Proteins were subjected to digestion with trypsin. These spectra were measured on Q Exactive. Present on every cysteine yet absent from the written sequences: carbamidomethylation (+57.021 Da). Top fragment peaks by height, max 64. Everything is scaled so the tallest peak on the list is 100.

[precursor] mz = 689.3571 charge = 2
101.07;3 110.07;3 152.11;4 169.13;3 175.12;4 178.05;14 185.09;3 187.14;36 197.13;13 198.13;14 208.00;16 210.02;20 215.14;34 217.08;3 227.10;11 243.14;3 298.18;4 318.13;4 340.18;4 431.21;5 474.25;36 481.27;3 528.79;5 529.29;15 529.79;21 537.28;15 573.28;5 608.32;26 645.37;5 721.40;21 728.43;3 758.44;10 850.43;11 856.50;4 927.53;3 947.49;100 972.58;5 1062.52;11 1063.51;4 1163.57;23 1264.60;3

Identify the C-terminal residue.
R, that is, arginine.

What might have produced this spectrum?
1) LTTDPELAAQYR (confidence 99%)

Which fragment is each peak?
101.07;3[imm. Q] 110.07;3[unknown] 152.11;4[unknown] 169.13;3[unknown] 175.12;4[y1] 178.05;14[unknown] 185.09;3[unknown] 187.14;36[a2] 197.13;13[b2-H2O] 198.13;14[unknown] 208.00;16[unknown] 210.02;20[unknown] 215.14;34[b2] 217.08;3[TD internal] 227.10;11[PE internal] 243.14;3[unknown] 298.18;4[b3-H2O] 318.13;4[TTD internal] 340.18;4[PEL internal] 431.21;5[b4] 474.25;36[y8²⁺] 481.27;3[unknown] 528.79;5[unknown] 529.29;15[unknown] 529.79;21[unknown] 537.28;15[y4] 573.28;5[y10-H2O²⁺] 608.32;26[y5] 645.37;5[unknown] 721.40;21[y6] 728.43;3[unknown] 758.44;10[unknown] 850.43;11[y7] 856.50;4[unknown] 927.53;3[unknown] 947.49;100[y8] 972.58;5[unknown] 1062.52;11[y9] 1063.51;4[unknown] 1163.57;23[y10] 1264.60;3[unknown]

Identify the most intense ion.
Identity of m/z 947.49: y8 - the last 8 residues (PELAAQYR), charge 1+.